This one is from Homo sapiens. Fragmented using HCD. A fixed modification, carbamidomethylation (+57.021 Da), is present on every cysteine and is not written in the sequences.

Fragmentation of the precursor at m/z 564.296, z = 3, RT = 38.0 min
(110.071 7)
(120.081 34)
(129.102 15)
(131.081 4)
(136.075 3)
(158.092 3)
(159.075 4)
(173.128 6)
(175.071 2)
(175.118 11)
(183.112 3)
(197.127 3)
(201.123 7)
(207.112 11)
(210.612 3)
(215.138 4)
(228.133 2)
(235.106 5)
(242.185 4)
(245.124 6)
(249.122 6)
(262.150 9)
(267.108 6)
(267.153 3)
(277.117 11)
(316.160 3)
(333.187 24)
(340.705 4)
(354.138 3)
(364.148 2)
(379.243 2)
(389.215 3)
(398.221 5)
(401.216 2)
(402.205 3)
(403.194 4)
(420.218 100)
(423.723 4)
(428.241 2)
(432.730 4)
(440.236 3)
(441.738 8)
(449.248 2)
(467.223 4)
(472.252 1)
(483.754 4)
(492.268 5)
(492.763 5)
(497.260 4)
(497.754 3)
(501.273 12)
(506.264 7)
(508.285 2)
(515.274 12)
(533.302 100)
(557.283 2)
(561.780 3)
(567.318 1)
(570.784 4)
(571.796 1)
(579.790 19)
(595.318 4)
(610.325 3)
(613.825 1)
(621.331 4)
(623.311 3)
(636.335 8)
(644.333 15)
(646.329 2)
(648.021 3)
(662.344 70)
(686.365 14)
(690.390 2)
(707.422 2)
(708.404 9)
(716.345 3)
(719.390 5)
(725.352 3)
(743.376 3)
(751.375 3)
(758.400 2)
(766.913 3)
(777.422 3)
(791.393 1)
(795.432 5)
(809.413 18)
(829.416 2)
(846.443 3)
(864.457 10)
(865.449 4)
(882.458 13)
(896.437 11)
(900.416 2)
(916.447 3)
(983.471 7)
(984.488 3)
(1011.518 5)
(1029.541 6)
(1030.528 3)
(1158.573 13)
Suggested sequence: LKHESLSSFELSASR (probable)
PTMs: none; Formula: C73H119N21O25; Calculated mass: 1689.8686 Da; Intensity explained: 82%; Stretches of unproven order: L1-K2
Matched peaks: 175.118 [y1]; 262.150 [y2]; 333.187 [y3]; 420.218 [y4]; 210.612 [y4++]; 533.302 [y5]; 267.153 [y5++]; 662.344 [y6]; 809.413 [y7]; 896.437 [y8]; 983.471 [y9]; 725.352 [y13++]; 242.185 [b2]; 379.243 [b3]; 508.285 [b4]; 595.318 [b5]; 708.404 [b6]; 795.432 [b7]; 398.221 [b7++]; 882.458 [b8]; 441.738 [b8++]; 1029.541 [b9]; 515.274 [b9++]; 1158.573 [b10]; 579.790 [b10++]; 636.335 [b11++]; 158.092 [y1-NH3]; 245.124 [y2-NH3]; 316.160 [y3-NH3]; 402.205 [y4-H2O]; 403.194 [y4-NH3]; 644.333 [y6-H2O]; 791.393 [y7-H2O]; 716.345 [y13-H2O++]; 690.390 [b6-H2O]; 777.422 [b7-H2O]; 389.215 [b7-H2O++]; 864.457 [b8-H2O]; 865.449 [b8-NH3]; 432.730 [b8-H2O++]; 1011.518 [b9-H2O]; 506.264 [b9-H2O++]; 570.784 [b10-H2O++]; 567.318 [a5]; 131.081 [internal SA-CO]; 159.075 [internal SA]; 173.128 [internal SL-CO]; 175.071 [internal SS]; 183.112 [internal SL-H2O]; 201.123 [internal SL]; 207.112 [internal SF-CO]; 235.106 [internal SF]; 249.122 [internal FE-CO]; 267.108 [internal HE]; 277.117 [internal FE]; 354.138 [internal HES]; 364.148 [internal SFE]; 467.223 [internal HESL]; 110.071 [imm. H]; 120.081 [imm. F]